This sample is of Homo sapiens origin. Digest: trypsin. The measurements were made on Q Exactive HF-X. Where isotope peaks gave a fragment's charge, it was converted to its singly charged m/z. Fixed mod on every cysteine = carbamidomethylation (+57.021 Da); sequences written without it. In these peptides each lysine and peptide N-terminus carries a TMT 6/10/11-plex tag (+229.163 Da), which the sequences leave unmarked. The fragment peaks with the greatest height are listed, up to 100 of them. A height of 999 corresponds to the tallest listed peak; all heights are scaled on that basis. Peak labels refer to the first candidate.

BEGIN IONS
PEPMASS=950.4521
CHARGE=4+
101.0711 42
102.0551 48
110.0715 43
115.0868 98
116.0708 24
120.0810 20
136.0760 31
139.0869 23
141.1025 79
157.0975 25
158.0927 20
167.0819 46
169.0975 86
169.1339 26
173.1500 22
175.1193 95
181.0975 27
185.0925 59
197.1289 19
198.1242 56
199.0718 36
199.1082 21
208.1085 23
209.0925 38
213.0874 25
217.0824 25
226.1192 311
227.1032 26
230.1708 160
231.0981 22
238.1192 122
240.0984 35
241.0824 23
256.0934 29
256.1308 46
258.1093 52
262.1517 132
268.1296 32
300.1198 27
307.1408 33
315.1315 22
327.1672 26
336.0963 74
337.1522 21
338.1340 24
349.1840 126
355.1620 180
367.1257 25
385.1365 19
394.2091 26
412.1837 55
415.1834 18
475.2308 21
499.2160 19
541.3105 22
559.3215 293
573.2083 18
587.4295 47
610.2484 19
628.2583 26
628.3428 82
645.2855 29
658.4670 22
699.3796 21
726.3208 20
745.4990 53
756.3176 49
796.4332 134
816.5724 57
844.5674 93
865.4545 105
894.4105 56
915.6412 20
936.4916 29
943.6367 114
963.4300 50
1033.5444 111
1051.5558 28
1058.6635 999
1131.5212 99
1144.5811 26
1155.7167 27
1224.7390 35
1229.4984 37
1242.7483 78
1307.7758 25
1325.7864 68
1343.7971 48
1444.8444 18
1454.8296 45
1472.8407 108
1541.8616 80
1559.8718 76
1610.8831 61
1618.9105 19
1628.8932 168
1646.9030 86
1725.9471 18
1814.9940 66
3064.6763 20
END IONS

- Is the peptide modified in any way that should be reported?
  Yes, the following: phosphorylation on S24 and phosphorylation on S27.

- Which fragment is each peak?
  y1 +R at 175.1193 | y2 +S at 262.1517 | y3 +S at 349.1840 | y5 +PL at 559.3215 | y6 +S(ph) at 726.3208 | y8 +PA at 894.4105 | y11 +PAS(ph) at 1229.4984 | b1 +K at 587.4295 | b2 +A at 658.4670 | b3 +S at 745.4990 | b4 +V at 844.5674 | b5 +V at 943.6367 | b6 +D at 1058.6635 | b7 +P at 1155.7167 | b8 +S at 1242.7483 | b9 +T at 1343.7971 | b10 +E at 1472.8407 | b11 +S at 1559.8718 | b12 +S at 1646.9030 | b14 +PA at 1814.9940 | y1-NH3 at 158.0927 | y5-H2O at 541.3105 | y6-H3PO4 at 628.3428 | y7-H3PO4 at 699.3796 | y8-H3PO4 at 796.4332 | y9-H3PO4 at 963.4300 | y11-H3PO4 at 1131.5212 | b8-H2O at 1224.7390 | b9-H2O at 1325.7864 | b10-H2O at 1454.8296 | b11-H2O at 1541.8616 | b12-H2O at 1628.8932 | b13-H2O at 1725.9471 | a4 at 816.5724 | a5 at 915.6412 | a10 at 1444.8444 | a12 at 1618.9105 | int. PA-CO at 141.1025 | int. PS-CO at 157.0975 | int. PS-H2O at 167.0819 | int. PA at 169.0975 | int. PS at 185.0925 | int. PQ-CO at 198.1242 | int. ES-H2O at 199.0718 | int. DP at 213.0874 | int. ES at 217.0824 | int. PQ at 226.1192 | int. TE at 231.0981 | int. SPA-H2O at 238.1192 | int. QE-H2O at 240.0984 | int. SPA at 256.1308 | int. QE at 258.1093 | int. DPS at 300.1198 | int. QEG at 315.1315 | int. PAS(ph) at 336.0963 | int. PQE-H2O at 337.1522 | int. PQE at 355.1620 | int. PAPQ at 394.2091 | int. PQEG at 412.1837 | int. PSTE at 415.1834 | int. PQEGS at 499.2160 | int. PQEGSE at 628.2583 | Q immonium at 101.0711 | E immonium at 102.0551 | cleaved tag at 230.1708

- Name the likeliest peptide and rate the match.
  KASVVDPSTESSPAPQEGSEQPAS(ph)PAS(ph)PLSSR [very strong, 99%]

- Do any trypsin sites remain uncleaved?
  Count: 1. Location: after K1.